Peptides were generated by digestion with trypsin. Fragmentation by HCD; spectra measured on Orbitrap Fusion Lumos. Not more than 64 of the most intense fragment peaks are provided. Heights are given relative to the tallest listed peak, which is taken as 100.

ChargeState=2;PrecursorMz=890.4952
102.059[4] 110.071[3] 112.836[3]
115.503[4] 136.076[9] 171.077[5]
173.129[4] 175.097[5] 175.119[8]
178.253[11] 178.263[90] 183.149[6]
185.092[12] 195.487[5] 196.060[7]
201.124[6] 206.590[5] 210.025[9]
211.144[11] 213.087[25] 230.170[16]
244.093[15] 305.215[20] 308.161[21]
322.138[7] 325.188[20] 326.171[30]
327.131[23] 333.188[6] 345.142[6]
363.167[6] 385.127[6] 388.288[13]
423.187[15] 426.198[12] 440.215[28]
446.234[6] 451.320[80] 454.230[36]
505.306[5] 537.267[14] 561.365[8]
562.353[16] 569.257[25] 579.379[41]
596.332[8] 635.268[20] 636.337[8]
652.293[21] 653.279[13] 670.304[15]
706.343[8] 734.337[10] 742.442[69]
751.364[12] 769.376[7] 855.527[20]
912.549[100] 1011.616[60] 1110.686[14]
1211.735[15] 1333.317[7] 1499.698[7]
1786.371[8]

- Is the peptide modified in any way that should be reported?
  Yes (a TMTpro tag on K13).

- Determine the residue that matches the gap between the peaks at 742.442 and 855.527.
  The two peaks differ by 113.085; this matches leucine or isoleucine (L/I), residue mass 113.084.

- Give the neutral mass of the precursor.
  Taking the proton mass 1.00728 off the m/z and then multiplying by 2 gives 1778.976 Da.

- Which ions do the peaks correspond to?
  451.320 -> y1 +K[TMTpro], 579.379 -> y2 +Q, 742.442 -> y3 +Y, 855.527 -> y4 +L, 912.549 -> y5 +G, 1011.616 -> y6 +V, 1110.686 -> y7 +V, 1211.735 -> y8 +T, 213.087 -> b2 +DP, 326.171 -> b3 +L, 440.215 -> b4 +N, 569.257 -> b5 +E, 670.304 -> b6 +T, 769.376 -> b7 +V, 561.365 -> y2-H2O, 562.353 -> y2-NH3, 308.161 -> b3-H2O, 423.187 -> b4-NH3, 652.293 -> b6-H2O, 653.279 -> b6-NH3, 751.364 -> b7-H2O, 185.092 -> a2, 173.129 -> internal-TV-CO, 183.149 -> internal-PL-CO, 201.124 -> internal-TV, 211.144 -> internal-PL, 244.093 -> internal-NE, 325.188 -> internal-PLN, 327.131 -> internal-NET-H2O, 345.142 -> internal-NET, 454.230 -> internal-PLNE, 136.076 -> imm Y, 305.215 -> cleaved tag

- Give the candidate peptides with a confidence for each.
  DPLNETVVGLYQK[TMTpro]
Chance of being right: 99%

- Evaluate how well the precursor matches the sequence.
  Using the theoretical m/z of 890.4942, one obtains an error of +1.1 ppm.

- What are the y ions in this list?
  y1, y2, y3, y4, y5, y6, y7 and y8.

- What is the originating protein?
  Myosin-2 (Myh2, G3UW82), residues 602 to 614; the same sequence is also encoded elsewhere (other genes: 6).

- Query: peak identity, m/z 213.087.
  The ion at m/z 213.087 is b2, corresponding to the first 2 residues (DP), charge 1+.